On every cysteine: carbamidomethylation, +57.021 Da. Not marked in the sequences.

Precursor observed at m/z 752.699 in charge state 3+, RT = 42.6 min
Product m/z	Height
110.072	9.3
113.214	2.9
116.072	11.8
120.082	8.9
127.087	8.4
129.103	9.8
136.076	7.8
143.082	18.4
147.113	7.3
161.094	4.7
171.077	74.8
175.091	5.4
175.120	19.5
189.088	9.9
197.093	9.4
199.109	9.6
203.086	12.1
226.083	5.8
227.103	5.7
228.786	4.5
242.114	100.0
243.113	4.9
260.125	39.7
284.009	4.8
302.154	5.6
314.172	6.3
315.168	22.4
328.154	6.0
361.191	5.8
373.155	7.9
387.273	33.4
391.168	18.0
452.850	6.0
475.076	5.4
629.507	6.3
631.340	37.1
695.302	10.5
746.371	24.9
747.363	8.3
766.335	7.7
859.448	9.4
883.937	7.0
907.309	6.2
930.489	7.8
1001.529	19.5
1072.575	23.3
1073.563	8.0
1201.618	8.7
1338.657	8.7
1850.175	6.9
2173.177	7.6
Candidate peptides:
  STAMVPETTHEAAAIDEDVLR | almost certain, 99%
Modified residues: none
Formula: C94H154N26O36S
Calculated mass: 2255.0740 Da
Intensity explained: 75%
Cleavages seen: 14 of 20
Source protein: RING-type E3 ubiquitin-protein ligase PPIL2 (PPIL2, Q13356)
Protein positions: 252-272
Protein's organism: Homo sapiens
Order taken from the database: S1-T2, P6-T9, E17-D18, V19-L20
Interpreted peaks: 110.072 (immonium H); 143.082 (AA internal); 161.094 (a2); 171.077 (b2-18); 175.091 (AM-28 internal); 175.120 (y1); 189.088 (b2); 199.109 (PE-28 internal); 203.086 (AM internal); 227.103 (PE internal); 242.114 (b3-18); 260.125 (b3); 302.154 (AMV internal); 328.154 (PET internal); 373.155 (b4-18); 387.273 (y3); 391.168 (b4); 631.340 (y5); 695.302 (PETTHE internal); 746.371 (y6); 859.448 (y7); 883.937 (y16^2); 930.489 (y8); 1001.529 (y9); 1072.575 (y10); 1201.618 (y11); 1338.657 (y12)

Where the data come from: The sample was prepared from Homo sapiens. Which fragmentation method? HCD.